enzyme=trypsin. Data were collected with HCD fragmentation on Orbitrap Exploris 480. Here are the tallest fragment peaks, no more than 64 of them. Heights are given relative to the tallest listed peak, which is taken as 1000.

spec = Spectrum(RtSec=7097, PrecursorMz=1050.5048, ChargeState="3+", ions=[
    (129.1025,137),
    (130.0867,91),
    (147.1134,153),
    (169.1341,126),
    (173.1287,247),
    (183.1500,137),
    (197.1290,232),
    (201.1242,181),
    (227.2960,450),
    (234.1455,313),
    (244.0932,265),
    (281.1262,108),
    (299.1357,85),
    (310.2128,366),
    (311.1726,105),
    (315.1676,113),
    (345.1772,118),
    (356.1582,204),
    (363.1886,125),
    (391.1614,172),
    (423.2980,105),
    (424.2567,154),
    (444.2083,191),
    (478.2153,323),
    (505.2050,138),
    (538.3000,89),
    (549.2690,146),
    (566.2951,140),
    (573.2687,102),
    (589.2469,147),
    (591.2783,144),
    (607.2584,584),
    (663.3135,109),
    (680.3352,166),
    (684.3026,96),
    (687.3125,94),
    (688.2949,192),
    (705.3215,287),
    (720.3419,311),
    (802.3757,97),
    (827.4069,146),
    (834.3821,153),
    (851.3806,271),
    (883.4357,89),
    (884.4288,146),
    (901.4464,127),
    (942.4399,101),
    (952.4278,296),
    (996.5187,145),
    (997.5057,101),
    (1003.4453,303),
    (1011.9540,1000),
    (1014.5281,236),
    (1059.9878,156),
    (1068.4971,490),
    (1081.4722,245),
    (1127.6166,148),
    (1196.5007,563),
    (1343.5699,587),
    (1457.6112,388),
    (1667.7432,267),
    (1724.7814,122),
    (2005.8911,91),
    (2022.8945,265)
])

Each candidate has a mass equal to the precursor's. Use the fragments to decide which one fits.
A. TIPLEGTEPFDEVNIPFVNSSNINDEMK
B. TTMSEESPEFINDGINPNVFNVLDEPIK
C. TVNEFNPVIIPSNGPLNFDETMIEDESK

TVNEFNPVIIPSNGPLNFDETMIEDESK, choice C. The number of matched b and y ions is 1 for A, 1 for B and 27 for C.

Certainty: very high, 99%
Peak identities: y1 = 147.1134, y2 = 234.1455, y3 = 363.1886, y4 = 478.2153, y5 = 607.2584, y6 = 720.3419, y7 = 851.3806, y8 = 952.4278, y9 = 1081.4722, y10 = 1196.5007, y11 = 1343.5699, y12 = 1457.6112, y14 = 1667.7432, y14 2+ = 834.3821, y15 = 1724.7814, y18 = 2022.8945, y18 2+ = 1011.9540, y19 2+ = 1068.4971, b2 = 201.1242, b3 = 315.1676, b4 = 444.2083, b5 = 591.2783, b6 = 705.3215, b7 = 802.3757, b8 = 901.4464, b9 = 1014.5281, b10 = 1127.6166, y1-H2O = 129.1025, y1-NH3 = 130.0867, y3-H2O = 345.1772, y5-H2O = 589.2469, y18-NH3 = 2005.8911, y18-NH3 2+ = 1003.4453, y19-NH3 2+ = 1059.9878, b5-H2O = 573.2687, b6-H2O = 687.3125, b6-NH3 = 688.2949, b8-H2O = 883.4357, b9-H2O = 996.5187, b9-NH3 = 997.5057, a2 = 173.1287, int PV-CO = 169.1341, int PV = 197.1290, int NE = 244.0932, int PSN-H2O = 281.1262, int PSN = 299.1357, int PVI = 310.2128, int NPV = 311.1726, int PSNG = 356.1582, int NEF = 391.1614, int PVII = 423.2980, int NPVI = 424.2567, int NEFN = 505.2050, int PSNGPL = 566.2951